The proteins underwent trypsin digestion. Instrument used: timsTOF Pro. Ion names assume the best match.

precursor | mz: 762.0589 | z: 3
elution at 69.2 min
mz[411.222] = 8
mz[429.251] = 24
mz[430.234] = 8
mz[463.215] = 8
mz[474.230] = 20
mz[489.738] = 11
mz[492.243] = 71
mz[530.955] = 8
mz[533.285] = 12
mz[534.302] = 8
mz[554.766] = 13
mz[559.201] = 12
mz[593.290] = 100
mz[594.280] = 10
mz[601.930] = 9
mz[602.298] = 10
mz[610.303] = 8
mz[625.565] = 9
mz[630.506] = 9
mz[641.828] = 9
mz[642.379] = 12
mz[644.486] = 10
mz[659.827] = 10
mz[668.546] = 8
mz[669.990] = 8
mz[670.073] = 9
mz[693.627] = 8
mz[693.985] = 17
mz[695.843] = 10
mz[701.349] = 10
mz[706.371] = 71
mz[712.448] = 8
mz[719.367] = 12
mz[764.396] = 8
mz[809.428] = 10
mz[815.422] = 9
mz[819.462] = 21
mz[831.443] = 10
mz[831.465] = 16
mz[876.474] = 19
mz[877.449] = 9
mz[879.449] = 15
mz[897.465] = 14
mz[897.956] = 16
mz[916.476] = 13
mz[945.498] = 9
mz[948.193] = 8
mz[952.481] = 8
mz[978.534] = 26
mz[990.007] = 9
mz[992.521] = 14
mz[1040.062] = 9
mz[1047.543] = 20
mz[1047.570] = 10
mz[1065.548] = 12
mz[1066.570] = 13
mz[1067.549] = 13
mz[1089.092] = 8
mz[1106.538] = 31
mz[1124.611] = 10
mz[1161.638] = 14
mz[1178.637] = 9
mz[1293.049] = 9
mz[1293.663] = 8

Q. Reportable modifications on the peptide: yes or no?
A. Yes. On the peptide: deamidation on N13 and oxidation on M20.

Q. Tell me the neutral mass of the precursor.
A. 2283.155 Da = 3 × (m/z − 1.00728).

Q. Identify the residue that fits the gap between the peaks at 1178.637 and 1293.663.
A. Gap of 115.026 observed, consistent with residue mass 115.027 for aspartate (D).

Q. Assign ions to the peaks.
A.
492.243	y4
593.290	y5 +T
706.371	y6 +L
819.462	y7 +L
876.474	y8 +G
1106.538	y10 +DN(deam)
610.303	y11++ +I
831.465	b8
978.534	b9 +F
1065.548	b10 +S
533.285	b10++
1178.637	b11 +I
1293.663	b12 +D
945.498	b18++
474.230	y4-H2O
642.379	y6-CH4SO
430.234	y8-NH3++
1047.570	b10-H2O
695.843	b13-H2O++
463.215	int. FSID

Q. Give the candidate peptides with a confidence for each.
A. GIALHPELFSIDN(deam)GLLTPTM(ox)K
P(correct): 0.98

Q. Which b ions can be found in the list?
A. b8, b9, b10, b11, b12 and b18.

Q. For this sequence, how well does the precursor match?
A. Against the calculated m/z of 762.0680, the error is -11.9 ppm.